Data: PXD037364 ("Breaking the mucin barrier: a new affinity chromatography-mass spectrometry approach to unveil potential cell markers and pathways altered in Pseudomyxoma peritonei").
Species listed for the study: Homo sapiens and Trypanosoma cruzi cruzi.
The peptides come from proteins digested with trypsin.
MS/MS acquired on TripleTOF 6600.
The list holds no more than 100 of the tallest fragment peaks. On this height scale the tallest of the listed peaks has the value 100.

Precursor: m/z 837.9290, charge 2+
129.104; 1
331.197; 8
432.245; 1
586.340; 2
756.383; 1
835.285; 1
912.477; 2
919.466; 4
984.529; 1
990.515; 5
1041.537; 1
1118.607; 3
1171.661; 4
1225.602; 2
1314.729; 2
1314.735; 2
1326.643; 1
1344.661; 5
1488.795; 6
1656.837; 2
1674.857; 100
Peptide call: ADSSPVKAGVETTTPSK
ID confidence: 99%
Mods: none
Chemical formula: C70H119N19O28
Monoisotopic mass: 1673.8472 Da
Precursor mass error: -2.2 ppm
Share of listed intensity explained: 92%
Bond coverage: 9 of 16
Measured neutral mass: 1673.843 Da
Residues whose order the peaks leave open: A1-D2, P5-V6, G9-V10, P15-K17
Fragment matches: y1-H2O+ 129.104; y3+ 331.197; y4+ 432.245; b8+ 756.383; b10+ 912.477; y9+ 919.466; y10+ 990.515; b11+ 1041.537; y11+ 1118.607; b13-H2O+ 1225.602; y13+ 1314.729; b14-H2O+ 1326.643; b14+ 1344.661; y15+ 1488.795; parent+ 1674.857